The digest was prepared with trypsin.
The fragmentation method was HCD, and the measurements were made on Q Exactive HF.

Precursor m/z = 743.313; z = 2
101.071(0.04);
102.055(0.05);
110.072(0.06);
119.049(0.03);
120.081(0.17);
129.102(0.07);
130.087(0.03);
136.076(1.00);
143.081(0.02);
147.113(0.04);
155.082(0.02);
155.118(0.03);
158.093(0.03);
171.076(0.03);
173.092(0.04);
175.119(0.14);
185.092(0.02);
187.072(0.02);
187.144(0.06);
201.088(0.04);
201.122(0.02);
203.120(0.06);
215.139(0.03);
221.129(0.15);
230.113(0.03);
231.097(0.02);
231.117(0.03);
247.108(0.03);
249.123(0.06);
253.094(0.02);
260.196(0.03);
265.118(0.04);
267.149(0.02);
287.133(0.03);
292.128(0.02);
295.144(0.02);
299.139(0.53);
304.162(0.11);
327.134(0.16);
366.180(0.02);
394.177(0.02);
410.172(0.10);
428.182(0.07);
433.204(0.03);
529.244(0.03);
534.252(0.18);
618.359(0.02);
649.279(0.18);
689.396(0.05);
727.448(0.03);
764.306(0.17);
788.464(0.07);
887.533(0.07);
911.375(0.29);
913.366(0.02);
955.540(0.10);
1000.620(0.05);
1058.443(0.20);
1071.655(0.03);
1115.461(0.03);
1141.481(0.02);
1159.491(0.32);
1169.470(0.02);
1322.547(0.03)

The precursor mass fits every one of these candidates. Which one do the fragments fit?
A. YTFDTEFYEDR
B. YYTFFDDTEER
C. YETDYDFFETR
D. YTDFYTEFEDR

B (YYTFFDDTEER).

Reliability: very strong, 99%
What each peak is: imm E 102.055; imm F 120.081; imm Y 136.076; y1-17 158.093; y1 175.119; internal TF-28 221.129; internal TE 231.097; internal YT-18 247.108; internal TF 249.123; internal YT 265.118; internal FF-28 267.149; y2-17 287.133; internal FF 295.144; a2 299.139; y2 304.162; b2 327.134; b3-18 410.172; b3 428.182; y3 433.204; y4 534.252; y5 649.279; y6 764.306; y7 911.375; y8 1058.443; y9-18 1141.481; y9 1159.491; y10 1322.547